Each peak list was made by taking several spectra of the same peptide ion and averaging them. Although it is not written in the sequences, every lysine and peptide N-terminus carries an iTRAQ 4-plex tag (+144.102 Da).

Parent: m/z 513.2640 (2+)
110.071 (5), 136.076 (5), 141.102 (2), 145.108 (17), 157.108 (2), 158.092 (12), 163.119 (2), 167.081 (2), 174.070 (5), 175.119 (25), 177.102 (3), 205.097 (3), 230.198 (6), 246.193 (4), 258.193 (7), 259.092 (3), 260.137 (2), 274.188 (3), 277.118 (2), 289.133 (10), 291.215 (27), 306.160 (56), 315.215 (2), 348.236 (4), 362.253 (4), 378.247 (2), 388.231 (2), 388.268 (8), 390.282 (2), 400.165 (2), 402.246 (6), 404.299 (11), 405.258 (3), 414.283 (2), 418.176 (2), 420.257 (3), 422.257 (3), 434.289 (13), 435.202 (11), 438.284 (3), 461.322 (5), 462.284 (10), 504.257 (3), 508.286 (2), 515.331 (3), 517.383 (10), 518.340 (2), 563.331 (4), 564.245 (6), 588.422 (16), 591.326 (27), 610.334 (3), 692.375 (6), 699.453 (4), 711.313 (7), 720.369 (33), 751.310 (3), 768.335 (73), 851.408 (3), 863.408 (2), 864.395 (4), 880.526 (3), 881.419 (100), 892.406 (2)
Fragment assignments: y1 175.12; y2 306.16; y3 435.20; y4 564.25; y5 711.31; y6 768.34; b1 258.19; b2 315.22; b3 462.28; b4 591.33; b5 720.37; b6 851.41; y1-18 157.11; y1-17 158.09; y2-17 289.13; y3-17 418.18; y6-17 751.31; a1 230.20; a3 434.29; a4 563.33; a5 692.38; prec-18^2 504.26; internal GF-28 177.10; internal GF 205.10; internal EE 259.09; internal FE 277.12; intact tag 145.11
Candidate sequences:
1) LGFEEMR - 99%
PTMs: only the fixed ones
Monoisotopic mass: 1024.5134 Da

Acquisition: This sample is of Plasmodium falciparum origin. Fragmentation | HCD.